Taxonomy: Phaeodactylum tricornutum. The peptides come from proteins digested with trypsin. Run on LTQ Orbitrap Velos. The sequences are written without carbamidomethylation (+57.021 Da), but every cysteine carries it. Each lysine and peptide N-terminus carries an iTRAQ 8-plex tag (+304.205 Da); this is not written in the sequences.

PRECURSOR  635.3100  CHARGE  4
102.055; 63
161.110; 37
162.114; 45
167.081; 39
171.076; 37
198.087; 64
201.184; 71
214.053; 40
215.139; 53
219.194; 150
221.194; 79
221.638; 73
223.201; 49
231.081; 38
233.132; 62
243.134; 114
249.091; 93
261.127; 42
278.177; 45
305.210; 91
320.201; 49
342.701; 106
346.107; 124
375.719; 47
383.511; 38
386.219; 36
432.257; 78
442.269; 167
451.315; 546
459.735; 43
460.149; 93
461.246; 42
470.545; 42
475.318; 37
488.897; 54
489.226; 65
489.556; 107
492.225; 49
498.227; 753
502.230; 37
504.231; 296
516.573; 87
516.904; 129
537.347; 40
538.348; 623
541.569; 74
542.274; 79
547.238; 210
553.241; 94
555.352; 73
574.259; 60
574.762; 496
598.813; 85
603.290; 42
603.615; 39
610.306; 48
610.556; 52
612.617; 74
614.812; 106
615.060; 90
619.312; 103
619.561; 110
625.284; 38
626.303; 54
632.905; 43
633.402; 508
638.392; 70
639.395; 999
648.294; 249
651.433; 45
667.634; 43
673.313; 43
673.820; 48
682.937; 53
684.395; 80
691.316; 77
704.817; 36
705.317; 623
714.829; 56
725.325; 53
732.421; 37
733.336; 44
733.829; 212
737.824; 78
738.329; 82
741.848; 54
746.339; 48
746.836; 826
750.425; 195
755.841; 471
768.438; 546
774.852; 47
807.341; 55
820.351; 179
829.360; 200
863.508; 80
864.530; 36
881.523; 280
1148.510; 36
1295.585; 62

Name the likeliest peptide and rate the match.
HLESM[Oxidation]DDFNTM[Oxidation]LETSK
Match probability: 0.99

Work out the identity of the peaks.
mz,ion
451.315,y1
538.348,y2
639.395,y3
320.201,y3++
768.438,y4
881.523,y5
442.269,b1
221.638,b1++
555.352,b2
278.177,b2++
684.395,b3
342.701,b3++
386.219,b4++
459.735,b5++
1148.510,b7
574.762,b7++
1295.585,b8
648.294,b8++
705.317,b9++
755.841,b10++
829.360,b11++
750.425,y4-H2O
375.719,y4-H2O++
863.508,y5-H2O
432.257,y5-H2O++
537.347,b2-H2O
746.836,b10-H2O++
820.351,b11-H2O++
619.312,prec-CH4SO++++
215.139,int LE-CO
231.081,int TM[Oxidation]-H2O
233.132,int M[Oxidation]L-CO
243.134,int LE
249.091,int TM[Oxidation]
261.127,int M[Oxidation]L
102.055,Imm-E
305.210,tag ion
619.561,prec-CH4SO++++ M+1

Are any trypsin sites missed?
None were missed.

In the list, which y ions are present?
y1, y2, y3, y4 and y5.